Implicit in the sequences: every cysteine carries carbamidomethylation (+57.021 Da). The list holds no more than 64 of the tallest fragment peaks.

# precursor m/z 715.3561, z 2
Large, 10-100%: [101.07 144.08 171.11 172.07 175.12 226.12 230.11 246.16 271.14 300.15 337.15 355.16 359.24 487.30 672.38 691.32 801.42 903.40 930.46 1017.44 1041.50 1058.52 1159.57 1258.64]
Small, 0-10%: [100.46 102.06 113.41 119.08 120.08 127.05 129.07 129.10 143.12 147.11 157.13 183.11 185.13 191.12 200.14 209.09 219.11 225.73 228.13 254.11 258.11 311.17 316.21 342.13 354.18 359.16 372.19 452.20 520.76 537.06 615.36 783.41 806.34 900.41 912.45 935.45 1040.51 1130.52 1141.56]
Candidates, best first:
  (carb)-QVTQEEGQQLAR | probable
Molecular formula: C57H96N20O23
Precursor mass error: +1.3 ppm
Intensity explained: 72%
Cleavages seen: 11 of 11
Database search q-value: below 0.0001
Source protein: Ras-related protein R-Ras2 (Rras2, P62071)
Residues: 136-147
Protein's organism: Mus musculus
Precursor neutral mass: 1428.698 Da
Stretches of unproven order: none
What each peak is:
| m/z | ion |
|---|---|
| 101.07 | immonium Q |
| 102.06 | immonium E |
| 144.08 | a1 |
| 157.13 | internal LA-CO |
| 172.07 | b1 |
| 175.12 | y1 |
| 185.13 | internal LA |
| 230.11 | internal TQ |
| 246.16 | y2 |
| 254.11 | b2-NH3 |
| 258.11 | internal QE |
| 271.14 | b2 |
| 354.18 | b3-H2O |
| 355.16 | b3-NH3 |
| 359.16 | internal TQE |
| 359.24 | y3 |
| 372.19 | b3 |
| 487.30 | y4 |
| 520.76 | y9-H2O^2 |
| 615.36 | y5 |
| 672.38 | y6 |
| 783.41 | y7-H2O |
| 801.42 | y7 |
| 912.45 | y8-H2O |
| 930.46 | y8 |
| 1040.51 | y9-H2O |
| 1041.50 | y9-NH3 |
| 1058.52 | y9 |
| 1141.56 | y10-H2O |
| 1159.57 | y10 |
| 1258.64 | y11 |

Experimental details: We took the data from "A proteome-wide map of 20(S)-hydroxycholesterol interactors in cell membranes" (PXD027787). Species: Mus musculus. Experimental condition: strain: NIH3T3; material: cell lysate; extract: biotinylated 20(S)-hydroxycholesterol probe pulldown. Proteins were cut into peptides with trypsin. Peptides were fragmented with HCD.